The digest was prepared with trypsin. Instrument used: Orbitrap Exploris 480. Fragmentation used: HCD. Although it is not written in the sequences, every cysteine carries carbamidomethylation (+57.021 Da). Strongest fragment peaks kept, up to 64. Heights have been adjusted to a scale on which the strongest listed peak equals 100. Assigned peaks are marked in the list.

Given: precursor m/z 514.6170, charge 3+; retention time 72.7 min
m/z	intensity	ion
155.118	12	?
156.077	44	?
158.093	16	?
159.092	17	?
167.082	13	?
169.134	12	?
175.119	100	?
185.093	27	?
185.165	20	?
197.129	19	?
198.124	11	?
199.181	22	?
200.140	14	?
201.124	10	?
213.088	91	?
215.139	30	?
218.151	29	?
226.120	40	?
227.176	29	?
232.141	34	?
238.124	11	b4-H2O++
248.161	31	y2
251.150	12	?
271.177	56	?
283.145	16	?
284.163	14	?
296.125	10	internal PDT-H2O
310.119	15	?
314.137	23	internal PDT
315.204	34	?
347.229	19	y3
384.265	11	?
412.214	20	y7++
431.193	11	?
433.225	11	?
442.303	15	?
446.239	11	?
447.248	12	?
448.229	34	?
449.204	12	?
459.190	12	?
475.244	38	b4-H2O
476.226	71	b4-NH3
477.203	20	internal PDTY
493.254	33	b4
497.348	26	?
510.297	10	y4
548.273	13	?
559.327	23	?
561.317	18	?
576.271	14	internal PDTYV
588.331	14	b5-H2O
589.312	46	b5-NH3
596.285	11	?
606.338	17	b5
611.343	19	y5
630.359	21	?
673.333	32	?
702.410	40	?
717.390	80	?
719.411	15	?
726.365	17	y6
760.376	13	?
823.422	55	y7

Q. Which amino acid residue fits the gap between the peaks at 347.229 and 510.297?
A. With a residue mass of 163.063, tyrosine (Y) matches the gap of 163.068.

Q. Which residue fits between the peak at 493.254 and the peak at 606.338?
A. A gap of 113.084 fits leucine or isoleucine (L/I), residue mass 113.084.

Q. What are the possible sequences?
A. QNLHILPDTYVTK (prob. 99%)

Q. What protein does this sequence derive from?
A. Glucose-methanol-choline oxidoreductase N-terminal domain-containing protein (A0A8R2DLG3), residues 300 to 312; the same sequence is also encoded elsewhere (other genes: 1).

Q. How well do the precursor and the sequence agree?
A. That is an error of +2.7 ppm, since the calculated m/z is 514.6156.

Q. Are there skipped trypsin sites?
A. None were missed.